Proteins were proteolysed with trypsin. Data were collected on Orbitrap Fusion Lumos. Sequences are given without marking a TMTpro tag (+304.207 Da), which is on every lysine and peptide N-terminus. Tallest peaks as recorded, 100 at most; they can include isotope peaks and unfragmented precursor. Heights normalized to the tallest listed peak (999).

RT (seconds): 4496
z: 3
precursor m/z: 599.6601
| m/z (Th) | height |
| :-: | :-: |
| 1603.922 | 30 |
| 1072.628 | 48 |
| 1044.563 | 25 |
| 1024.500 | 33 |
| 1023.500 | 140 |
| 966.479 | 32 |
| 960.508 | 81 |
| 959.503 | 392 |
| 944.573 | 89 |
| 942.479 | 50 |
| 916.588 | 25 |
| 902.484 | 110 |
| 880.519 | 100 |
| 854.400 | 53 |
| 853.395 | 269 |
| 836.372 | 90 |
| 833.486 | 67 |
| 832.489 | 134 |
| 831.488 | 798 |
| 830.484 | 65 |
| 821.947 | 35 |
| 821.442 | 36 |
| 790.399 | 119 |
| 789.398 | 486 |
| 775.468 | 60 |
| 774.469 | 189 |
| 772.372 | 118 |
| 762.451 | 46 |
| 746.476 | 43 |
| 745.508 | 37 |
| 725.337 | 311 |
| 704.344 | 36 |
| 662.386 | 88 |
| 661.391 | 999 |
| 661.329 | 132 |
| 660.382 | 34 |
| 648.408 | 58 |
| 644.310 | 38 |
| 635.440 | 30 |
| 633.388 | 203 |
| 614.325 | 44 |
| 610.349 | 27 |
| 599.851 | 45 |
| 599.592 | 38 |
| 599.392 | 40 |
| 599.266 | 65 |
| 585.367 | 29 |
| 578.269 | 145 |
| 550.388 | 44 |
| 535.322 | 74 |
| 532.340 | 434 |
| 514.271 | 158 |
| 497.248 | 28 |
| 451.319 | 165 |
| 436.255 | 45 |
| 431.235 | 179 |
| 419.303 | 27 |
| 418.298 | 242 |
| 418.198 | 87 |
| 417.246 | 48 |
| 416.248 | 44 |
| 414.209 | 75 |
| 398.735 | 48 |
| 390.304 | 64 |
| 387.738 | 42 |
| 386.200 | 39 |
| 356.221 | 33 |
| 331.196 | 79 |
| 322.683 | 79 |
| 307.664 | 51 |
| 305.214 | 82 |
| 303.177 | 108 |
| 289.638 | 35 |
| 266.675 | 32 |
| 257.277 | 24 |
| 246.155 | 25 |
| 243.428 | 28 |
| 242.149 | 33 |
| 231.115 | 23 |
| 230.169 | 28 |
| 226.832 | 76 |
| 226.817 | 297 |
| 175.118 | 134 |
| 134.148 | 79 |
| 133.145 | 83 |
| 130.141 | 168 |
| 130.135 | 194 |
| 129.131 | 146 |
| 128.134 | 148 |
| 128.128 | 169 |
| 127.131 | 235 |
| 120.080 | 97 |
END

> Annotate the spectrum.
175.118 → y1
246.155 → y2
303.177 → y3
431.235 → y4
578.269 → y5
289.638 → y5++
725.337 → y6
853.395 → y7
966.479 → y8
1023.500 → y9
418.298 → b1
532.340 → b2
774.469 → b4
831.488 → b5
944.573 → b6
1072.628 → b7
414.209 → y4-NH3
514.271 → y5-CH4SO
789.398 → y7-CH4SO
836.372 → y7-NH3
902.484 → y8-CH4SO
959.503 → y9-CH4SO
390.304 → a1
633.388 → a3
242.149 → internal-LQ
120.080 → immonium F
305.214 → tag ion
127.131 → tag reporter
128.128 → tag reporter
128.134 → tag reporter
129.131 → tag reporter
130.135 → tag reporter
130.141 → tag reporter
133.145 → tag reporter
134.148 → tag reporter
419.303 → b1 isotope
775.468 → b4 isotope
790.399 → y7-CH4SO isotope
832.489 → b5 isotope
833.486 → b5 2nd isotope
854.400 → y7 isotope
960.508 → y9-CH4SO isotope
1024.500 → y9 isotope

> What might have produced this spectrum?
{"LNELGLQFM(+15.99)QGAR": 0.99}

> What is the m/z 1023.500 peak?
m/z 1023.500 is y9: the last 9 residues (GLQFMQGAR), charge 1+.